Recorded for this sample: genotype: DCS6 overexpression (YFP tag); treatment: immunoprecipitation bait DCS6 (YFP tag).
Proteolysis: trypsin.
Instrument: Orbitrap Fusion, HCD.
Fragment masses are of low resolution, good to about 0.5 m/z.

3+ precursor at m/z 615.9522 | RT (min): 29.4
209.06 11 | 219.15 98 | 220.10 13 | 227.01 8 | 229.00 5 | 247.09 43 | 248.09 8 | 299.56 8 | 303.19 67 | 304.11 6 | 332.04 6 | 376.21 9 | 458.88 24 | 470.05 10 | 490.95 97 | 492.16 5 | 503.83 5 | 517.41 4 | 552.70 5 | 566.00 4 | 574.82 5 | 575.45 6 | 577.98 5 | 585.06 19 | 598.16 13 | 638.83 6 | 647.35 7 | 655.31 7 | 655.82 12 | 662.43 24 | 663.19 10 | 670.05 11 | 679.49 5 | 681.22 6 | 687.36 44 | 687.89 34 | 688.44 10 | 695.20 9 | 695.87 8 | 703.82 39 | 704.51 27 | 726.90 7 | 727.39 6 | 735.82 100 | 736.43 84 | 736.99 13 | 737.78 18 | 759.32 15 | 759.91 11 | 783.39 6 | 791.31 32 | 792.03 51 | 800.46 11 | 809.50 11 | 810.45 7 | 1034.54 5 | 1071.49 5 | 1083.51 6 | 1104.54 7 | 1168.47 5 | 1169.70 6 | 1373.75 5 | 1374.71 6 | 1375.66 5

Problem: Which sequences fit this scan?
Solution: FVEPPENNEKPM(ox)DQR
Confidence: 0.99

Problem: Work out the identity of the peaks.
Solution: [(219.15, "a2+"), (247.09, "b2+"), (303.19, "y2+"), (376.21, "b3+"), (458.88, "y11+++"), (490.95, "y12+++"), (517.41, "y8++"), (638.83, "y10++"), (662.43, "y5+"), (687.36, "y11++"), (726.90, "y12-H2O++"), (735.82, "y12++"), (800.46, "y13++"), (1373.75, "y11+")]

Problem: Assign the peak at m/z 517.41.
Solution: mz=517.41; ion=y8++; description=the last 8 residues (NEKPMDQR), charge 2+